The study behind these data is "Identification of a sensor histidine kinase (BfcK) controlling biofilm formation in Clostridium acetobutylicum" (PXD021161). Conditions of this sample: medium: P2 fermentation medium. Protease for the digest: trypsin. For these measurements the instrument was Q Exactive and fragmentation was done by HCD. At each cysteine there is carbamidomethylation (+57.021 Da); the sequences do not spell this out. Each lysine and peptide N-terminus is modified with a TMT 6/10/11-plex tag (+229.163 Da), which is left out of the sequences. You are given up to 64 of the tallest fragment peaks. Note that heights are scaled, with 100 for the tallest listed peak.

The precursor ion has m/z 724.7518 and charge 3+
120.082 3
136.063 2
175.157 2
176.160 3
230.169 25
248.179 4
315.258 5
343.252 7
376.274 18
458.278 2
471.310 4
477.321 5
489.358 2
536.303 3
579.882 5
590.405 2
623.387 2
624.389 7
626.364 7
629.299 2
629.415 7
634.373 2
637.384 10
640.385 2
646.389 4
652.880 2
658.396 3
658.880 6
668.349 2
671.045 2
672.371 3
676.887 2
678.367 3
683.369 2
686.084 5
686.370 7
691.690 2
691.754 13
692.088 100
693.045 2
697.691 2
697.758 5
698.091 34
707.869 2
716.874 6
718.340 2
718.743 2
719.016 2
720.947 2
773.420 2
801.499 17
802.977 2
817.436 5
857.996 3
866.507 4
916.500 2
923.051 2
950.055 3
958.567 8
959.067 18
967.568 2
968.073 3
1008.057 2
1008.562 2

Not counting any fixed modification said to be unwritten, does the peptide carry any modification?
Yes; phosphorylation on S6.

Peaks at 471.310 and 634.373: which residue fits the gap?
That is a gap of 163.063, so it matches tyrosine (Y) (residue mass 163.063).

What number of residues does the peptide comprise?
13 amino acid residues.

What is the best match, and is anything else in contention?
1. IQYGGS(+79.97)VKPNTIK | high, 99%

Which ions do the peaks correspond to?
- y(1), 376.27
- y(2), 489.36
- y(3), 590.41
- y(5), 801.50
- y(6)++, 579.88
- y(7)++, 629.42
- b(1), 343.25
- b(2), 471.31
- b(3), 634.37
- b(8)++, 686.37
- y(10)-H3PO4++, 720.95
- y(12)-H3PO4++, 866.51
- b(6)-H3PO4, 817.44
- b(7)-H3PO4, 916.50
- b(8)-H3PO4++, 637.38
- a(1), 315.26
- precursor-H3PO4+++, 692.09
- precursor-H2O+++, 718.74
- tag ion, 230.17

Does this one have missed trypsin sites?
It has none.